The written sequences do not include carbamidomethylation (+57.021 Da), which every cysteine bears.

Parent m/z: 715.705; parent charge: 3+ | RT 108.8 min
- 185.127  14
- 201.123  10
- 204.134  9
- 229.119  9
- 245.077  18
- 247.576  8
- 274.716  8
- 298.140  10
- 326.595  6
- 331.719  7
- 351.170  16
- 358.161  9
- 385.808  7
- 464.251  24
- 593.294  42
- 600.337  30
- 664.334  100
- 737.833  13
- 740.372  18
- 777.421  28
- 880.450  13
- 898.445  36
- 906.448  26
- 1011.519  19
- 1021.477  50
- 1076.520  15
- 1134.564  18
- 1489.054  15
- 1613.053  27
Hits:
* IASPAETVELLDELAELM(ox)GK, probability 99%
Mods: oxidation on M18
Molecular formula: C93H157N21O34S
Monoisotopic mass: 2144.0923 Da
Bonds covered: 11 of 19
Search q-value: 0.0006
Protein's organism: Sordaria macrospora
Observed mass: 2144.093 Da
Peak annotations:
185.127: b2
201.123: internal TV
204.134: y2
229.119: internal VE
245.077: internal DE
298.140: internal PAE
351.170: y3
358.161: internal LDE
464.251: y4
593.294: y5
664.334: y6
777.421: y7
880.450: b9-H2O
898.445: b9
906.448: y8
1011.519: b10
1021.477: y9
1134.564: y10

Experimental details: This one is from Sordaria macrospora. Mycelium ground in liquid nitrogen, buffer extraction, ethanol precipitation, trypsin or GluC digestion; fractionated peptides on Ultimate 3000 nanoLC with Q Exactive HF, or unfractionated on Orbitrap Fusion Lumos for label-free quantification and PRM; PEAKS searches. Cleaved with trypsin.